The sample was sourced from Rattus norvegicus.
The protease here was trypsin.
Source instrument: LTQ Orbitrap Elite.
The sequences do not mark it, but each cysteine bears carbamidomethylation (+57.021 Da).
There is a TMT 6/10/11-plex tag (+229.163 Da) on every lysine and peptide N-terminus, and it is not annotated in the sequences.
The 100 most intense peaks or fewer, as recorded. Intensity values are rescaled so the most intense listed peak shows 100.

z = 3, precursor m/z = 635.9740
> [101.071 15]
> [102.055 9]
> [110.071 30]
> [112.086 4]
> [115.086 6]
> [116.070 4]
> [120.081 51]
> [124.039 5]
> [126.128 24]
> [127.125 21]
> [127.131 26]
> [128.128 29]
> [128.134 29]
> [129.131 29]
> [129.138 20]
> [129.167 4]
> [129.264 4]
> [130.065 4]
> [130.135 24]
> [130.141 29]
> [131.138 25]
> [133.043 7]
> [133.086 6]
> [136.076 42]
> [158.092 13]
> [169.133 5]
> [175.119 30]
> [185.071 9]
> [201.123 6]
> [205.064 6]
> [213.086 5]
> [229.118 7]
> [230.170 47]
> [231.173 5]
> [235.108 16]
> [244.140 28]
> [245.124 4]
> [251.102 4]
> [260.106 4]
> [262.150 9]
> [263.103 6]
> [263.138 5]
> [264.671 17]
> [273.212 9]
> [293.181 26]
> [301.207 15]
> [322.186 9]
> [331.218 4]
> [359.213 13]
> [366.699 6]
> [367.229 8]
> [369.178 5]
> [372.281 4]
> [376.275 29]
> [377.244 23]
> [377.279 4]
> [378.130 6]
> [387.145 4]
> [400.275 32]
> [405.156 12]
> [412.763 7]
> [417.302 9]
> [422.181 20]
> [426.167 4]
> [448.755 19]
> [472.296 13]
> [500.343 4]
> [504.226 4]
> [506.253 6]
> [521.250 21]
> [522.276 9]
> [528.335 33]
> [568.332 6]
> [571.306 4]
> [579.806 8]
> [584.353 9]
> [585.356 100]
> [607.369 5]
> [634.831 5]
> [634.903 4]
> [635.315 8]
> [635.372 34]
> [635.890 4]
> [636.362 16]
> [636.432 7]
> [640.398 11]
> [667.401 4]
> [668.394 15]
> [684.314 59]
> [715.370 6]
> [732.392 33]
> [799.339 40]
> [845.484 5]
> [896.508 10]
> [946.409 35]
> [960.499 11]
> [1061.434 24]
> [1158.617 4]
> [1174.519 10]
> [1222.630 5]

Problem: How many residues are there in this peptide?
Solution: 14 amino acid residues.

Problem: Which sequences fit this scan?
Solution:
* AVQGM[Oxidation]LDFDYVCSR [secure]

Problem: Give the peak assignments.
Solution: 101.071 is immonium Q, 112.086 is immonium R-NH3, 120.081 is immonium F, 126.128 is reporter, 127.125 is reporter, 127.131 is reporter, 128.128 is reporter, 128.134 is reporter, 129.131 is reporter, 129.138 is reporter, 130.135 is reporter, 130.141 is reporter, 131.138 is reporter, 133.043 is immonium C(cam), 136.076 is immonium Y, 158.092 is y1-NH3, 175.119 is y1, 201.123 is internal LD-CO, 205.064 is internal GM[Oxidation], 229.118 is internal LD, 230.170 is intact tag, 231.173 is intact tag isotope, 235.108 is internal DF-CO, 244.140 is y2-H2O, 245.124 is y2-NH3, 260.106 is internal VC, 262.150 is y2, 263.103 is internal DF, 263.138 is internal YV, 273.212 is a1, 301.207 is b1, 372.281 is a2, 378.130 is internal DFD, 400.275 is b2, 405.156 is y3-NH3, 422.181 is y3, 426.167 is internal FDY, 500.343 is a3, 504.226 is y4-NH3, 521.250 is y4, 528.335 is b3, 568.332 is b4-NH3, 585.356 is b4, 668.394 is b5-CH4SO, 684.314 is y5, 715.370 is b5-NH3, 732.392 is b5, 799.339 is y6, 896.508 is b7-CH4SO, 946.409 is y7, 960.499 is b7, 1061.434 is y8, 1174.519 is y9

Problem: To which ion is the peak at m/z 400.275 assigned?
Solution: The peak at m/z 400.275 is assigned to b2, which represents the first 2 residues (AV), charge 1+.